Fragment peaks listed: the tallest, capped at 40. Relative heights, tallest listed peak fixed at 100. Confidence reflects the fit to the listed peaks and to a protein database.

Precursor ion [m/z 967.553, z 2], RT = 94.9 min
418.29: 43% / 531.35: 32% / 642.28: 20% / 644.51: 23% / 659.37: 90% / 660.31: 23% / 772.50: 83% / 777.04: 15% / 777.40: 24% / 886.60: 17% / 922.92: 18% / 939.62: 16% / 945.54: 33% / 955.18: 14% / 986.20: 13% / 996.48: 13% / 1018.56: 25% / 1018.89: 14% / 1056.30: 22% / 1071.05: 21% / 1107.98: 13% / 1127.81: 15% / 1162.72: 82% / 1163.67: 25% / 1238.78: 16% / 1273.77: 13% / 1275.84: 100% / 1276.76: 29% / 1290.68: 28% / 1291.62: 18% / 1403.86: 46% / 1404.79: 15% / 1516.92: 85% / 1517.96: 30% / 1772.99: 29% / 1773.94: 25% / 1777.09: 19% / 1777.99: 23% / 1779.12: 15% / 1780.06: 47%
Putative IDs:
#1 [TMTpro]-IIIQNFEIPTTANR (confidence 99%)
Mods: a TMTpro tag on the N-terminus; Formula: C81[13C]7H145N21[15N]2O25; Monoisotopic mass: 1933.0958 Da; Matched intensity: 62%; Bonds covered: 6 of 13; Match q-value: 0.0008; Neutral mass: 1933.091 Da; Order not fixed by the main ion series: Q4-N5, F6-E7, P9-R14
Peak annotations:
ion	m/z
b1	418.29
b2	531.35
y6-NH3	642.28
b3	644.51
y6	659.37
y6 M+1	660.31
y7	772.50
b5	886.60
y10 or b7	1162.72
b8	1275.84
b8 M+1	1276.76
y11	1290.68
y11 M+1	1291.62
y12	1403.86
y12 M+1	1404.79
y13	1516.92
y13 M+1	1517.96

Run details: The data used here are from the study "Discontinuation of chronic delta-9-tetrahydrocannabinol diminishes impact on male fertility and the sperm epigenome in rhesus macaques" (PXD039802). The sample was taken from Macaca mulatta. Recorded for this sample: run type: fraction series; material: seminal fluid; mixed conditions: pre-THC, moderate THC, heavy THC and post-discontinuation samples plus pooled reference. The peptides come from proteins digested with trypsin. Acquired on Orbitrap Fusion. Fragment masses are of low resolution, good to about 0.5 m/z.